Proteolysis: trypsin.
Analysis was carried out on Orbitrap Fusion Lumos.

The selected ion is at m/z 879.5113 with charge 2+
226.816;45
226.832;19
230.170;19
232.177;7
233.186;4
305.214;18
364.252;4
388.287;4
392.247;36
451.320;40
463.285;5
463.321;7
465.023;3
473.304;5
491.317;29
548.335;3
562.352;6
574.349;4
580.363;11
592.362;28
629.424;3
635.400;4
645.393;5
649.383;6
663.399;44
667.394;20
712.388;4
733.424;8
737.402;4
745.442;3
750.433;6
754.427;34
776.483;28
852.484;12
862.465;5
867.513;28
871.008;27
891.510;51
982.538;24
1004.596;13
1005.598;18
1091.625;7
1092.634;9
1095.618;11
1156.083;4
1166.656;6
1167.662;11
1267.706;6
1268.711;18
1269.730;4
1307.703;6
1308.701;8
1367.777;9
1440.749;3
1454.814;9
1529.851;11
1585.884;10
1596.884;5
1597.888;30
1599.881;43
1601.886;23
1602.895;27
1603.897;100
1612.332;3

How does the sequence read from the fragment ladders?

The precursor has m/z 879.5113 and charge 2+, which gives a neutral mass of 1757.008 Da.

y ladder (C-terminus first), start = water + proton (19.018):
y1 451.320: +432.302 = K(+304.21)
y2 580.363: +129.043 = E
y3 667.394: +87.031 = S
y4 754.427: +87.033 = S
y5 867.513: +113.086 = L/I
y6 982.538: +115.025 = D
y7 1095.618: +113.080 = L/I
y8 1166.656: +71.038 = A
y9 1267.706: +101.050 = T
Taking the last y ion from MH+ leaves 490.31 = perhaps S + V, after taking off the terminal +304.21 (order unknown)

b ladder, read from the N-terminal end, beginning with a proton (1.007):
b1 392.247: +391.240 = S with the terminal +304.21
b2 491.317: +99.070 = V
b3 592.362: +101.045 = T
b4 663.399: +71.037 = A
b5 776.483: +113.084 = L/I
b6 891.510: +115.027 = D
b7 1004.596: +113.086 = L/I
b8 1091.625: +87.029 = S
b10 1307.703: +216.078 = perhaps C + L/I, or D + T, or E + S (order unknown)
Last b ion to MH+ minus water: 432.30 = K(+304.21)

The peptide in the match is [TMTpro]-SVTAIDISSEK[TMTpro], at 1757.007 Da by calculation. Note that the steps do not separate L from I.

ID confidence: almost certain
Peak annotations:
tag ion: 305.214
a1: 364.252
b1: 392.247
y1: 451.320
a2: 463.321
b2-H2O: 473.304
b2: 491.317
y2-H2O: 562.352
b3-H2O: 574.349
y2: 580.363
b3: 592.362
a4: 635.400
b4-H2O: 645.393
y3-H2O: 649.383
b4: 663.399
y3: 667.394
y4-NH3: 737.402
y4: 754.427
b5: 776.483
y5: 867.513
b6: 891.510
y6: 982.538
b7: 1004.596
b8: 1091.625
b8+i: 1092.634
y7: 1095.618
y8: 1166.656
y9: 1267.706
b10: 1307.703
b10+i: 1308.701